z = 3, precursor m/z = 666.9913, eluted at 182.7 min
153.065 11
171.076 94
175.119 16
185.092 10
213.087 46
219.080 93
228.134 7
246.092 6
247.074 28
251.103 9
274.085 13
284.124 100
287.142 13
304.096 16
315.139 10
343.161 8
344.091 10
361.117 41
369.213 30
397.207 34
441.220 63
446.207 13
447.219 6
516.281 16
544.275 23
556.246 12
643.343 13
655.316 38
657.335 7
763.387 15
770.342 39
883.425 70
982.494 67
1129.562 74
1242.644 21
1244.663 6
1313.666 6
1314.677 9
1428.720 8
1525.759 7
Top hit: DMGGLPDALFVIDVDHER, 99%
Mods: none
Monoisotopic mass: 1997.9517 Da
Error: +0.2 ppm
Source protein: Small ribosomal subunit protein uS2 (rpsB, O82850)
Organism: Pseudomonas aeruginosa
Observed mass: 1997.952 Da
Order not fixed by the main ion series: D1-M2, D7-A8, H16-E17
Assigned peaks: 175.119 (y1); 441.220 (y3); 556.246 (y4); 655.316 (y5); 770.342 (y6); 883.425 (y7); 982.494 (y8); 1129.562 (y9); 1242.644 (y10); 1428.720 (y12); 1525.759 (y13); 763.387 (y13++); 247.074 (b2); 304.096 (b3); 361.117 (b4); 219.080 (a2); 185.092 (int. PD-CO); 213.087 (int. PD); 228.134 (int. GGL); 246.092 (int. MGG); 284.124 (int. PDA); 397.207 (int. LPDA); 544.275 (int. PDALF); 643.343 (int. PDALFV)

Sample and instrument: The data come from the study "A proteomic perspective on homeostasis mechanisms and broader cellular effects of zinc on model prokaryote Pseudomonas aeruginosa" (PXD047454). Species sampled: Pseudomonas aeruginosa PAO1. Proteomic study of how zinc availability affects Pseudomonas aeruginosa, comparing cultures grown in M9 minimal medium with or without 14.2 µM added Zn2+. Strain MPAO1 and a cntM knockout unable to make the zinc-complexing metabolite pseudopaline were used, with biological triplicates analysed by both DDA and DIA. Conditions of this sample: material: cells; medium: M9 minimal medium; time: 16 h (mid-log phase). Digestion: trypsin. Acquisition instrument: Q Exactive.